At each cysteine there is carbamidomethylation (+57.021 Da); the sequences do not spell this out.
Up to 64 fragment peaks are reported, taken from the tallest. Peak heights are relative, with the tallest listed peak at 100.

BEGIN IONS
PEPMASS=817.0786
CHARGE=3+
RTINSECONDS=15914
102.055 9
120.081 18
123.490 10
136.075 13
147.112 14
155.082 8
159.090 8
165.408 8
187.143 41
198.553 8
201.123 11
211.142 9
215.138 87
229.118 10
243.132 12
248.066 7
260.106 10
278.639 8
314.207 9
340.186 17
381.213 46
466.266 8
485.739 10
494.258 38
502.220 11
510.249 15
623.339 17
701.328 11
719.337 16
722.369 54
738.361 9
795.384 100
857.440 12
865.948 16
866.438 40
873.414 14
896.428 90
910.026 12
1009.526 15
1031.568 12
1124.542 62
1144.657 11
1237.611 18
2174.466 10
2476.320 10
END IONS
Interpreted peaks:
mz,ion
147.112,y1
381.213,y3
510.249,y4
623.339,y5
738.361,y6
795.384,y7
896.428,y8
1009.526,y9
1124.542,y10
1237.611,y11
865.948,y16++
215.138,b2
314.207,b3
719.337,b7
873.414,b9
857.440,y16-NH3++
701.328,b7-H2O
187.143,a2
155.082,int PG
201.123,int LD-CO
211.142,int PL
229.118,int LD
243.132,int LE
260.106,int VC
340.186,int PLE
494.258,int PGPLE
102.055,immonium E
120.081,immonium F
Proposed peptide: TLVCSSAPGPLELDLTGDLESFK
Confidence: confident
Lower-ranked matches: none
Modifications: only the fixed ones
Calculated mass: 2448.2094 Da
Share of listed intensity explained: 75%
Bond coverage: 14 of 22
Protein: Rho GDP-dissociation inhibitor 1 (ARHGDIA, P52565)
Order not shown by the fragments: T1-L2, C4-A7, P8-G9, P10-E12, S21-F22

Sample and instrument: Source organism: Homo sapiens. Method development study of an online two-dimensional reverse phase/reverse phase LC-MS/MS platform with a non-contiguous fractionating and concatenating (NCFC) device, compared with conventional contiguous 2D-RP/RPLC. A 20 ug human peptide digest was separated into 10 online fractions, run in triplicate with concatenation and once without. Dissociation method: HCD.